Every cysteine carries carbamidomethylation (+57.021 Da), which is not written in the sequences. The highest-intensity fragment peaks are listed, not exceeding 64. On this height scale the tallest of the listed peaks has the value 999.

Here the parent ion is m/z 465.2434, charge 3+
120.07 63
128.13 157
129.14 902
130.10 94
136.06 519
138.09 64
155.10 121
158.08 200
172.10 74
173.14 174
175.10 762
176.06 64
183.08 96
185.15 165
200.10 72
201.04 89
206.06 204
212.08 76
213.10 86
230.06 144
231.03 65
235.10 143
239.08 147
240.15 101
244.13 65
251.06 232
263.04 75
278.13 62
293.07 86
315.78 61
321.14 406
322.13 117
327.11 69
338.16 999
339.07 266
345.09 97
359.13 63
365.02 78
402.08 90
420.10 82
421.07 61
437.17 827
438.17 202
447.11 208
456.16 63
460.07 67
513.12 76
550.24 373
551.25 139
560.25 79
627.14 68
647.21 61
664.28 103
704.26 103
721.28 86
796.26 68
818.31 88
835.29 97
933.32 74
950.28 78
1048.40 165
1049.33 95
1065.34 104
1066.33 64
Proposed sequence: VTKDDNGNLVYR
Reliability: 99%
Calculated monoisotopic mass: 1392.6997 Da
Share of listed intensity explained: 51%
Bonds covered: 10 of 11
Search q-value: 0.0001
Neutral mass: 1392.708 Da
Order not shown by the fragments: V1-T2
What each peak is: {"175.10": "y1+", "338.16": "y2+", "437.17": "y3+", "550.24": "y4+", "664.28": "y5+", "721.28": "y6+", "835.29": "y7+", "950.28": "y8+", "1065.34": "y9+", "201.04": "b2+", "158.08": "y1-NH3+", "420.10": "y3-NH3+", "704.26": "y6-NH3+", "818.31": "y7-NH3+", "933.32": "y8-NH3+", "1048.40": "y9-NH3+", "183.08": "b2-H2O+", "173.14": "a2+", "136.06": "Y immonium", "438.17": "y3+ iso1", "551.25": "y4+ iso1", "1049.33": "y9-NH3+ iso1", "1066.33": "y9+ iso1"}

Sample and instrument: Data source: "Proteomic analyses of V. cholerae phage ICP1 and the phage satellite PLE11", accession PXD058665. The study covers Vibrio cholerae O1 biovar El Tor str. N16961 and Vibrio phage ICP1_2006_E. Recorded for this sample: strain: ICP1_2006_Dha_E deltaCRISPR deltacas2-3; material: purified ICP1 virions; genotype: PLE-negative host; treatment: infection with ICP1_2006_Dha_E deltaCRISPR deltacas2-3 at MOI 2.5. Proteolysis was carried out with trypsin. Mass spectrometer Orbitrap Fusion Lumos, fragmentation HCD. MS2 resolution: low (0.5 m/z tolerance).